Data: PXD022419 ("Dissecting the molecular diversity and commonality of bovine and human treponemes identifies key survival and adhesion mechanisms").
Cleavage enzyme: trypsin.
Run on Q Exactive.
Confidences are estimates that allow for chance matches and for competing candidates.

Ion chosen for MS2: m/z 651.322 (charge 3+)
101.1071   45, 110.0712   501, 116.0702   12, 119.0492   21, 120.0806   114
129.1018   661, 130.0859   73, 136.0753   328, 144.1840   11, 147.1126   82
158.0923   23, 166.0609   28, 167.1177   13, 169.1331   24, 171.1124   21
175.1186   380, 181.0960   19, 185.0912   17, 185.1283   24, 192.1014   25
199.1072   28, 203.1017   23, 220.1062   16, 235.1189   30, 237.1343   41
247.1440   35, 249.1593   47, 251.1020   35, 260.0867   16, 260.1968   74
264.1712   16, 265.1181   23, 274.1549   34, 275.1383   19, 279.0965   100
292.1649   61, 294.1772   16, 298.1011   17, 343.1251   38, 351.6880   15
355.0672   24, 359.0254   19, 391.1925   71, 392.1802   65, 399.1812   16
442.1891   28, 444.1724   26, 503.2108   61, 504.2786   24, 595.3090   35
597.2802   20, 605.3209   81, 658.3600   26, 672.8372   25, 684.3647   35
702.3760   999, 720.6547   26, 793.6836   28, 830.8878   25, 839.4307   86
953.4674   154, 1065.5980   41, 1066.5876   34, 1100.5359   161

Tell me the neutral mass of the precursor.
It is 1950.944 Da, since (m/z − 1.00728) × 3 gives that value.

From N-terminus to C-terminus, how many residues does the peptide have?
Number of residues: 17.

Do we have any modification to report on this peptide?
No, there is none to report.

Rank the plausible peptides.
KYTTDGSVFNHPTITDR 0.99

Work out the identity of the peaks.
a1 101.11, imm H 110.07, imm F 120.08, imm Y 136.08, y1-17 158.09, int PT-28 171.11, y1 175.12, int PT-18 181.10, int TT-18 185.09, int PT 199.11, int TT 203.10, int HP 235.12, int VF 247.14, int DGS 260.09, a2 264.17, int YT 265.12, b2-18 274.15, b2-17 275.14, b2 292.16, y6(2+) 351.69, y3 391.19, y4 504.28, y5 605.32, y6-18 684.36, y6 702.38, y15(2+) 830.89, y7 839.43, y8 953.47, y9 1100.54